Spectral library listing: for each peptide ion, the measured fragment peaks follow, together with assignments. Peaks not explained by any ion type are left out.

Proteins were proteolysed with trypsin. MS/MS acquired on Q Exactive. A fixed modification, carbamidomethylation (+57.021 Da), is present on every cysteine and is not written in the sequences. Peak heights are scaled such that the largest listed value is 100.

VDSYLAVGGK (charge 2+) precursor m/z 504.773
129.103 54 "y1-H2O"
130.087 33 "y1-NH3"
136.076 44 "imm(Y)"
147.114 19 "y1"
187.108 47 "a2"
204.135 17 "y2"
215.103 46 "b2"
223.108 37 "int(SY-CO)"
251.103 21 "int(SY)"
261.156 100 "y3"
302.134 19 "b3"
360.224 39 "y4"
364.185 11 "int(SYL)"
431.260 30 "y5"
544.344 35 "y6"
Confidence: very strong

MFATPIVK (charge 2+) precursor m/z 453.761
104.054 58 "imm(M)"
120.081 100 "imm(F)"
129.103 34 "y1-H2O"
130.086 17 "y1-NH3"
147.113 30 "y1"
183.149 31 "int(PI-CO)"
211.145 28 "int(PI)"
219.113 5 "int(FA)"
228.172 3 "y2-H2O"
246.183 29 "y2"
251.123 59 "a2"
270.143 6 "int(ATP)"
279.116 5 "b2"
310.211 8 "int(PIV)"
456.319 42 "y4"
610.389 5 "y6-H2O"
628.400 22 "y6"
Confidence: strong

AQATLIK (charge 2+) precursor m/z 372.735
101.071 6 "imm(Q)"
129.102 87 "y1-H2O"
130.086 55 "y1-NH3"
147.113 76 "y1"
172.107 3 "a2"
183.077 51 "b2-NH3"
200.103 42 "b2"
242.186 6 "y2-H2O"
260.197 58 "y2"
268.166 100 "int(ATL-H2O)"
283.140 9 "int(QAT-H2O)"
286.177 18 "int(ATL)"
301.152 3 "int(QAT)"
474.328 12 "y4"
527.352 3 "y5-H2O"
545.367 38 "y5"
655.414 20 "y6-H2O"
656.400 22 "y6-NH3"
673.429 3 "y6"
Confidence: very strong

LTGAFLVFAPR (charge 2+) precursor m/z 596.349
120.079 68 "imm(F)"
159.076 20 "int(TG)"
175.119 21 "y1"
187.144 39 "a2"
197.129 14 "b2-H2O"
213.159 5 "int(LV)"
215.139 13 "b2"
230.114 10 "int(TGA)"
254.150 37 "b3-H2O"
261.160 13 "int(FL)"
272.169 9 "y2"
276.135 11 "int(GAF)"
343.208 9 "y3"
360.227 11 "int(FLV)"
377.183 6 "int(TGAF)"
490.277 66 "y4"
589.348 96 "y5"
702.432 63 "b7"
849.504 53 "y7"
920.542 14 "b9"
977.555 100 "y9"
1078.593 19 "y10"
Confidence: very strong

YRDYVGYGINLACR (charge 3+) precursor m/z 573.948
133.043 5 "imm(C(cam))"
136.076 100 "imm(Y)"
143.118 17 "int(GI-CO)"
158.093 10 "y1-NH3"
171.113 5 "int(GI)"
175.119 23 "y1"
193.097 11 "int(GY-CO)"
200.139 17 "int(IN-CO)"
221.092 5 "int(GY)"
228.135 15 "int(IN)"
285.155 5 "int(GIN)"
303.145 7 "b2-NH3"
318.124 17 "y2-NH3"
335.149 9 "y2"
389.160 10 "y3-NH3"
406.187 45 "y3"
418.174 10 "b3-NH3"
435.199 15 "b3"
519.271 25 "y4"
570.269 9 "a4"
598.263 15 "b4"
616.286 15 "y5-NH3"
633.314 94 "y5"
669.340 5 "a5"
697.331 6 "b5"
726.359 6 "a6"
746.402 6 "y6"
754.352 38 "b6"
786.399 5 "y7-NH3"
803.414 27 "y7"
946.447 24 "a8"
974.435 47 "b8"
Confidence: very strong

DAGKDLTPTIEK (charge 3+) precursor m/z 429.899
129.103 100 "y1-H2O"
130.086 25 "y1-NH3"
147.113 37 "y1"
159.076 76 "a2"
187.072 11 "b2"
258.145 32 "y2-H2O"
276.156 12 "y2"
291.652 6 "b6-H2O(2+)"
294.178 17 "y5(2+)"
301.153 8 "int(GKD)"
372.191 9 "b4"
389.241 10 "y3"
490.283 11 "y4"
582.300 13 "b6-H2O"
587.338 26 "y5"
Confidence: very strong